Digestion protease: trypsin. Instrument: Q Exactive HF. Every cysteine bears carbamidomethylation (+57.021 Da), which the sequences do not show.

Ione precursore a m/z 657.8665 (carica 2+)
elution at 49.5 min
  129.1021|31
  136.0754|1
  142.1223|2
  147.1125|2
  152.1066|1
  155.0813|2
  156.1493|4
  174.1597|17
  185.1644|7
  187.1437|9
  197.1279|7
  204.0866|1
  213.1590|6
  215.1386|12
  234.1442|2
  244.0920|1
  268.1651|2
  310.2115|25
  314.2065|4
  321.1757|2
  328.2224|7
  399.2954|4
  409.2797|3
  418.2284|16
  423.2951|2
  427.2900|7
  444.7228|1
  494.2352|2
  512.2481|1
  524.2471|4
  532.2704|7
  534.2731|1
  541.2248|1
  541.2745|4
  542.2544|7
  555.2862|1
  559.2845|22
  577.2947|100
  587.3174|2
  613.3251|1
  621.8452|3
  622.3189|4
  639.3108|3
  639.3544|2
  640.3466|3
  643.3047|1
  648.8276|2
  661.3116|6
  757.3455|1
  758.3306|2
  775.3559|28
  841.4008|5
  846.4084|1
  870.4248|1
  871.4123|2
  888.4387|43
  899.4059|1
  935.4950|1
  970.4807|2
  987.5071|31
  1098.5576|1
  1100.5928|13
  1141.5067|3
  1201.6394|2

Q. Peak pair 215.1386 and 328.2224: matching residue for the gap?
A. Measured gap 113.0838 versus residue mass 113.0841: a match to leucine or isoleucine (L/I).

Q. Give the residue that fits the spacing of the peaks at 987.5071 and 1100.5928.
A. The spacing comes out at 113.0857. That corresponds to leucine or isoleucine (L/I), residue mass 113.0841.

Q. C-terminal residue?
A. That is lysine (K).

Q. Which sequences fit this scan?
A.
#1 LTIVLNENPSSK 0.99

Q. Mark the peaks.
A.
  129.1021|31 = y1-18
  136.0754|1 = unassigned
  142.1223|2 = unassigned
  147.1125|2 = y1
  152.1066|1 = unassigned
  155.0813|2 = unassigned
  156.1493|4 = unassigned
  174.1597|17 = unassigned
  185.1644|7 = internal-IV-28
  187.1437|9 = a2
  197.1279|7 = b2-18
  204.0866|1 = unassigned
  213.1590|6 = internal-IV
  215.1386|12 = b2
  234.1442|2 = y2
  244.0920|1 = internal-NE
  268.1651|2 = unassigned
  310.2115|25 = b3-18
  314.2065|4 = internal-TIV
  321.1757|2 = y3
  328.2224|7 = b3
  399.2954|4 = a4
  409.2797|3 = b4-18
  418.2284|16 = y4
  423.2951|2 = unassigned
  427.2900|7 = b4
  444.7228|1 = y8^2
  494.2352|2 = unassigned
  512.2481|1 = unassigned
  524.2471|4 = unassigned
  532.2704|7 = y5
  534.2731|1 = unassigned
  541.2248|1 = unassigned
  541.2745|4 = unassigned
  542.2544|7 = unassigned
  555.2862|1 = unassigned
  559.2845|22 = unassigned
  577.2947|100 = unassigned
  587.3174|2 = unassigned
  613.3251|1 = unassigned
  621.8452|3 = unassigned
  622.3189|4 = unassigned
  639.3108|3 = unassigned
  639.3544|2 = unassigned
  640.3466|3 = unassigned
  643.3047|1 = y6-18
  648.8276|2 = unassigned
  661.3116|6 = y6
  757.3455|1 = y7-18
  758.3306|2 = y7-17
  775.3559|28 = y7
  841.4008|5 = unassigned
  846.4084|1 = unassigned
  870.4248|1 = y8-18
  871.4123|2 = y8-17
  888.4387|43 = y8
  899.4059|1 = unassigned
  935.4950|1 = unassigned
  970.4807|2 = y9-17
  987.5071|31 = y9
  1098.5576|1 = unassigned
  1100.5928|13 = y10
  1141.5067|3 = unassigned
  1201.6394|2 = y11

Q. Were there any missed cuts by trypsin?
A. Missed sites: 0.

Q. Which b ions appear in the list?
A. b2, b3 and b4.

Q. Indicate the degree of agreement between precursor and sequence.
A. The m/z calculates to 657.8668, so the error is -0.5 ppm.

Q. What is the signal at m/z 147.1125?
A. It is y1 at m/z 147.1125: the last residue (K), charge 1+.